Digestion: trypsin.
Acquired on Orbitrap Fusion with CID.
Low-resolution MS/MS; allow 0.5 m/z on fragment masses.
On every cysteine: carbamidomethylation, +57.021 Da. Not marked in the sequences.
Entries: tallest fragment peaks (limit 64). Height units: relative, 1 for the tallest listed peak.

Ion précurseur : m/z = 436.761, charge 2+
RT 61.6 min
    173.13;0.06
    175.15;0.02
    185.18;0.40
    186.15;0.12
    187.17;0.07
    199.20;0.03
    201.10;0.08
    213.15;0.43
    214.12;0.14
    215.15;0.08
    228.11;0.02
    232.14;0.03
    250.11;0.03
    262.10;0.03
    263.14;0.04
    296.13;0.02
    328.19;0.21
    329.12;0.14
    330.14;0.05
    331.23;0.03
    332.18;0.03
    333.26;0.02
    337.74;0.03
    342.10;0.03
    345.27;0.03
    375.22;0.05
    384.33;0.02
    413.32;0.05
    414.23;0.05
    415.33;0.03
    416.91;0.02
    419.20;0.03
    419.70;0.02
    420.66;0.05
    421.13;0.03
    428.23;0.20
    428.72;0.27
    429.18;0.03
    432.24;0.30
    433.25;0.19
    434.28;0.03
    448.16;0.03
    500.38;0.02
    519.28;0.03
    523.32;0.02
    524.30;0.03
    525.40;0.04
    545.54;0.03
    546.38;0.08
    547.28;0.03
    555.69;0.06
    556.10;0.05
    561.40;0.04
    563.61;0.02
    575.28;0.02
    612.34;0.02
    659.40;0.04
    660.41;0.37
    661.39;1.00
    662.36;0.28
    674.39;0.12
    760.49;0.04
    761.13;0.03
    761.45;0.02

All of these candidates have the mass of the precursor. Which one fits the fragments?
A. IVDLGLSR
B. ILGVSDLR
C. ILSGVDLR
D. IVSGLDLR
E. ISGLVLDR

The answer is A.

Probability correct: 99%
Marked peaks: y1 (175.15); a2 (185.18); b2 (213.15); y2 (262.10); b3 (328.19); y3 (375.22); y4-H2O (414.23); prec-NH3²⁺ (428.72); y4 (432.24); y6 (660.41)